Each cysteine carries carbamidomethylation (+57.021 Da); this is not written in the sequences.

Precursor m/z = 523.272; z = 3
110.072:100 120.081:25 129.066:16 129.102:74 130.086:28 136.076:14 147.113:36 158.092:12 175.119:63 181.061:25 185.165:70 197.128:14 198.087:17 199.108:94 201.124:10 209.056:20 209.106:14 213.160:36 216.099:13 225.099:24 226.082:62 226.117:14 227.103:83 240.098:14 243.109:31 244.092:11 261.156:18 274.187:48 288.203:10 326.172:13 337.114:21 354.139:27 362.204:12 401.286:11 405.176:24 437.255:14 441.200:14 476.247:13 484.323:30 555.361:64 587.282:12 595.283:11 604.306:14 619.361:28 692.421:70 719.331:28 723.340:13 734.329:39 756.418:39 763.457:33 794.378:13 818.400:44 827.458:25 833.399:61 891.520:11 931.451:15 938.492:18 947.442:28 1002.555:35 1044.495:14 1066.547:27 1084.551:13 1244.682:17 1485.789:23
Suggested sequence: QNQLEQAHAM(ox)LLR
Reliability: 99%
Modifications: oxidation on M10
Bonds covered: 8 of 12
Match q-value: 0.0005
Marked peaks:
110.072 100 immonium H
120.081 25 ?
129.066 16 ?
129.102 74 ?
130.086 28 ?
136.076 14 ?
147.113 36 ?
158.092 12 y1-17
175.119 63 y1
181.061 25 ?
185.165 70 ?
197.128 14 ?
198.087 17 ?
199.108 94 ?
201.124 10 ?
209.056 20 ?
209.106 14 ?
213.160 36 ?
216.099 13 ?
225.099 24 b2-18
226.082 62 b2-17
226.117 14 ?
227.103 83 ?
240.098 14 ?
243.109 31 b2
244.092 11 ?
261.156 18 ?
274.187 48 ?
288.203 10 y2
326.172 13 ?
337.114 21 ?
354.139 27 b3-17
362.204 12 ?
401.286 11 y3
405.176 24 ?
437.255 14 ?
441.200 14 ?
476.247 13 ?
484.323 30 y4-64
555.361 64 y5-64
587.282 12 ?
595.283 11 b5-18
604.306 14 ?
619.361 28 y5
692.421 70 y6-64
719.331 28 ?
723.340 13 b6-18
734.329 39 ?
756.418 39 y6
763.457 33 y7-64
794.378 13 b7-18
818.400 44 ?
827.458 25 y7
833.399 61 ?
891.520 11 y8-64
931.451 15 ?
938.492 18 y8-17
947.442 28 ?
1002.555 35 ?
1044.495 14 ?
1066.547 27 y9-18
1084.551 13 y9
1244.682 17 ?
1485.789 23 ?

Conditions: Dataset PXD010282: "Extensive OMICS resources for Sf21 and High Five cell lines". The study's record names Spodoptera frugiperda and Trichoplusia ni. Sample conditions: strain: Sf21; material: cells; extract: tryptic peptides, high pH reversed-phase prefractionated; method: MaxQuant Andromeda peak list, HCD FTMS. The peptides come from proteins digested with trypsin. Processing: isotope clusters collapsed and converted to charge 1; other peaks left as measured.